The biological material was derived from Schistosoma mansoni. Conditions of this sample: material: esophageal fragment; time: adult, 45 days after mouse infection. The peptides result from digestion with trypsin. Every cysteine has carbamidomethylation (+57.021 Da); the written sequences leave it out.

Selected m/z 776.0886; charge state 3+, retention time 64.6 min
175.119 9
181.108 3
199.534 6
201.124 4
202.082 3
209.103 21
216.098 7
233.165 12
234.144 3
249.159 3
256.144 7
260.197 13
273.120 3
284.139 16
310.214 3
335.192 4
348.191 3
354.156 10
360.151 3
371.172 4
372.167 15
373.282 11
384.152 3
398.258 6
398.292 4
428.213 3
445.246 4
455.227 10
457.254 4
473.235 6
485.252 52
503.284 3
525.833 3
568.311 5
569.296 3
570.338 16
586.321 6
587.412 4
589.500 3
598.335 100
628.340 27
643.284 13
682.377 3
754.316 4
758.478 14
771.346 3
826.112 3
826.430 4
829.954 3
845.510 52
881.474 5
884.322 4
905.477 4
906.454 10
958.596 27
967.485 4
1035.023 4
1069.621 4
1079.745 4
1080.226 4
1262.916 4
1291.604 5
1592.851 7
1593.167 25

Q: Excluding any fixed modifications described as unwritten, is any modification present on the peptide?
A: No, none.

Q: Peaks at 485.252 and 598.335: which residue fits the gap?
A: A gap of 113.083 fits leucine or isoleucine (L/I), residue mass 113.084.

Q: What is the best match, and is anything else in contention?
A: HAYLIPWSSNAQISGNTLILK
Confidence: high, 99%

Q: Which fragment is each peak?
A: a2+ at 181.108 | IS internal at 201.124 | SN internal at 202.082 | b2+ at 209.103 | NT internal at 216.098 | PW-CO internal at 256.144 | y2+ at 260.197 | SNA internal at 273.120 | PW internal at 284.139 | AYL internal at 348.191 | b3-H2O+ at 354.156 | SSNA internal at 360.151 | PWS internal at 371.172 | b3+ at 372.167 | y3+ at 373.282 | a4+ at 457.254 | b4+ at 485.252 | y11-H2O++ at 570.338 | y5+ at 587.412 | b5+ at 598.335 | PWSSNA internal at 643.284 | y7+ at 758.478 | y8+ at 845.510 | b7+ at 881.474 | y9+ at 958.596 | y10-NH3+ at 1069.621

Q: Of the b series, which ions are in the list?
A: b2, b3, b4, b5 and b7.

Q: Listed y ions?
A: y2, y3, y5, y7, y8 and y9.